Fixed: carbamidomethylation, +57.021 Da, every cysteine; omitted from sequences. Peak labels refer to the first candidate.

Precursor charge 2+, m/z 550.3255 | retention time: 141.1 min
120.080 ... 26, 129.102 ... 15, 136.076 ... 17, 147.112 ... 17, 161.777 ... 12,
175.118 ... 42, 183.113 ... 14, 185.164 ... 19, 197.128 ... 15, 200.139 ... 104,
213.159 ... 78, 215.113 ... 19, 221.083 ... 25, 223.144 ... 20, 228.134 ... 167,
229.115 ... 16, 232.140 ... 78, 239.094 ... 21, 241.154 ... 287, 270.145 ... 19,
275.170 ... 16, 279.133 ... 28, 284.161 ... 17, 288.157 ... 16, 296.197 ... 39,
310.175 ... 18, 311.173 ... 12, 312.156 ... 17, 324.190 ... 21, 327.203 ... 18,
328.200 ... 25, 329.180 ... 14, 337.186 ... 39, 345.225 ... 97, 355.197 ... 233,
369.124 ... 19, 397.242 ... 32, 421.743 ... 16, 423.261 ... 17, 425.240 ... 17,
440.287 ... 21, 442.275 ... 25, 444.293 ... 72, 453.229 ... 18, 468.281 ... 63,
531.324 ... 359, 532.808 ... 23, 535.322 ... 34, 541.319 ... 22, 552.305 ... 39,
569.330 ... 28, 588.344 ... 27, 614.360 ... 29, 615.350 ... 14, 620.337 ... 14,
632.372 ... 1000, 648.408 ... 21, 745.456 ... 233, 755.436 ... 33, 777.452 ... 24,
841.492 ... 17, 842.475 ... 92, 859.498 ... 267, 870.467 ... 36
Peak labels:
632.37  y6
531.32  y5
241.15  b2
859.50  y8
355.20  b3
745.46  y7
228.13  internal IN
200.14  internal IN-CO
345.23  y3
842.48  y8-NH3
213.16  a2
232.14  y2
444.29  y4
468.28  b4
175.12  y1
337.19  b3-H2O
552.31  b5-NH3
755.44  b7
614.36  y6-H2O
569.33  b5
328.20  y3-NH3
541.32  precursor-H2O^2
440.29  a4
223.14  b2-H2O
270.15  internal TSV-H2O
215.11  y2-NH3
327.20  a3
841.49  y8-H2O
288.16  internal TSV
421.74  y8-NH3^2
615.35  y6-NH3
329.18  internal NIT
311.17  internal NIT-H2O
Peptide call: [+27.9949]-VINITSVLGR
Confidence in the match: moderate, 80%
Neutral mass: 1098.636 Da

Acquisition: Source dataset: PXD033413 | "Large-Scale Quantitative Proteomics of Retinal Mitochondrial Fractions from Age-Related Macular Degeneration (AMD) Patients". The biological source of the sample is Homo sapiens. Conditions of this sample: material: retinal pigment epithelium, organelle-enriched fraction; clinical group: early AMD (Minnesota Grading System stage 2). Proteolytic enzyme: trypsin. MS used: Orbitrap Fusion Lumos.